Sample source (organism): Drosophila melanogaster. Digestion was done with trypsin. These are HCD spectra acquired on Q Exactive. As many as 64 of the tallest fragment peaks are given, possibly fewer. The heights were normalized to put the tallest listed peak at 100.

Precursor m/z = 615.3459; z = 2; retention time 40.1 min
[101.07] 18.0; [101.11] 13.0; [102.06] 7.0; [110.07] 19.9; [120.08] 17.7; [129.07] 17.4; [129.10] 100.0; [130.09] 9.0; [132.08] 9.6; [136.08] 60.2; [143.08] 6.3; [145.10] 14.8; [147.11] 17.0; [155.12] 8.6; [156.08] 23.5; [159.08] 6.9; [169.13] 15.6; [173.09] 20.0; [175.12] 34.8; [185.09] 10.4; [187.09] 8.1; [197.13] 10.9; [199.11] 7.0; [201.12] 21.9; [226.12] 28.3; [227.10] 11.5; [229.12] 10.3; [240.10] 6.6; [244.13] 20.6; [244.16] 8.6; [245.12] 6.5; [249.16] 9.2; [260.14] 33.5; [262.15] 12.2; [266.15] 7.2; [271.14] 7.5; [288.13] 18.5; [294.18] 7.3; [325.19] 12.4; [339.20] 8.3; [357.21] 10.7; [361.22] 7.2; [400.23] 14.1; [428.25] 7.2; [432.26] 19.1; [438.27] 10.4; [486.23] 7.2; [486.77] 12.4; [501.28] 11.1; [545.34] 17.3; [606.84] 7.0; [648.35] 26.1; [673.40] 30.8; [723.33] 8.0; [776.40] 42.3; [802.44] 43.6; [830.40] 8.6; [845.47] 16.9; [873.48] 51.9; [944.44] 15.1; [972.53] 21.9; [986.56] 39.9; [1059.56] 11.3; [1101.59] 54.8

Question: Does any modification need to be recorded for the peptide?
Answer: Modifications to report: none.

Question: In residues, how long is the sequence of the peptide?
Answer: 11 residues in total.

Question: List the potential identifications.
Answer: KDLAEQLAVSR 0.99

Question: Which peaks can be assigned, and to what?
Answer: y10 = 1101.59, y8 = 873.48, y7 = 802.44, y9 = 986.56, y1 = 175.12, y6 = 673.40, b2-H2O = 226.12, b2 = 244.13, y4 = 432.26, imm. Q = 101.07, y5 = 545.34, a1 = 101.11, y2 = 262.15, b2-NH3 = 227.10, b3 = 357.21, b3-H2O = 339.20, y3 = 361.22, b4 = 428.25, imm. E = 102.06, y2-NH3 = 245.12